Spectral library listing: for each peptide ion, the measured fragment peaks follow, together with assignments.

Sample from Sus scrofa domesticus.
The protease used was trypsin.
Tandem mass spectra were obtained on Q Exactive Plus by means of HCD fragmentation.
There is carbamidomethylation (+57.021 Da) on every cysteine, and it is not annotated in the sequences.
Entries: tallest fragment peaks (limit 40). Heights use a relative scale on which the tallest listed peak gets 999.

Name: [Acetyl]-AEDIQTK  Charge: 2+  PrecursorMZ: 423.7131
101.071 96 immonium Q
102.055 472 immonium E
110.071 162
114.055 450 b1+
129.102 385 y1-H2O+
129.138 106
130.086 191 y1-NH3+
136.076 267
143.118 999
147.113 352 y1+
171.112 204
175.119 82
201.123 164
210.025 109
211.009 139
212.103 124
218.149 198
227.066 82
230.113 83
235.143 106
243.097 80 b2+
245.076 150
248.160 410 y2+
312.154 159
340.149 90
357.176 80 int(DIQ)
358.208 204 y3-H2O+
359.191 318 y3-NH3+
373.699 115
376.219 210 y3+
396.296 519
418.265 94
489.302 275 y4+
519.269 97
547.308 111
604.329 424 y5+
658.339 103
676.350 460
715.360 169 y6-H2O+
733.370 341 y6+
Posterior probability: 99%